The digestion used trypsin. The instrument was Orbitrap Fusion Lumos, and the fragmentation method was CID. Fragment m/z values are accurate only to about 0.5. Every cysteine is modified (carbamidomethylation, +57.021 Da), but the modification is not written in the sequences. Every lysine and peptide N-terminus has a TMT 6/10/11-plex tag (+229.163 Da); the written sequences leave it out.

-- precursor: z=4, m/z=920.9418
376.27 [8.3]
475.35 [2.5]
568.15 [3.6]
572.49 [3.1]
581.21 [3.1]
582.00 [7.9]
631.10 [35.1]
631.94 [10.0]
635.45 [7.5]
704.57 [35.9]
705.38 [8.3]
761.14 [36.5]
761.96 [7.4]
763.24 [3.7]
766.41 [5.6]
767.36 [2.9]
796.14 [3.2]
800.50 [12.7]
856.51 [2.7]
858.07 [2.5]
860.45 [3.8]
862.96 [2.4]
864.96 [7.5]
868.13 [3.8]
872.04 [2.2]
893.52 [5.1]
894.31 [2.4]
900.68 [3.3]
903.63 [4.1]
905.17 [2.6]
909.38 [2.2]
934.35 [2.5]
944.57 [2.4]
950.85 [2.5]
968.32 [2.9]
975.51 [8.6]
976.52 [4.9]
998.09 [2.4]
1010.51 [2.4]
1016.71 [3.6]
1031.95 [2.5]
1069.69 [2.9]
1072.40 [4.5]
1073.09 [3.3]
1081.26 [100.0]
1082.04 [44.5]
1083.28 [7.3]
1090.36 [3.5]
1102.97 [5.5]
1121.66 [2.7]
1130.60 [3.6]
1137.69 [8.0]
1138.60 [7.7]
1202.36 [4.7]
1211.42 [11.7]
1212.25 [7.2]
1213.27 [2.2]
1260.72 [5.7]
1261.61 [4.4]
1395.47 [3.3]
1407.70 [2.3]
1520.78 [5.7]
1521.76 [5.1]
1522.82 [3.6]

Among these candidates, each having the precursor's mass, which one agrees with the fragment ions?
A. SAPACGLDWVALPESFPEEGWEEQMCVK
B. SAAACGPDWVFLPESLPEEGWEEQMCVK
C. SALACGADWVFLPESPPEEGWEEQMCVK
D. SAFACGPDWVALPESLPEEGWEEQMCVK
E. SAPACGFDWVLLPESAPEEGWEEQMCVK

C fits best.

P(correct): 99%
Ions assigned: y1 = 376.27 | y2 = 475.35 | b4 = 572.49 | b10^2+ = 631.10 | y3 = 635.45 | b11^2+ = 704.57 | b12^2+ = 761.14 | y4 = 766.41 | y4 13C = 767.36 | b13-H2O^2+ = 800.50 | b7 = 860.45 | b14-H2O^2+ = 864.96 | b8 = 975.51 | b8 13C = 976.52 | y16^2+ = 1081.26 | y17^2+ = 1137.69 | y18^2+ = 1211.42 | b11 = 1407.70 | b12 = 1520.78 | b12 13C = 1521.76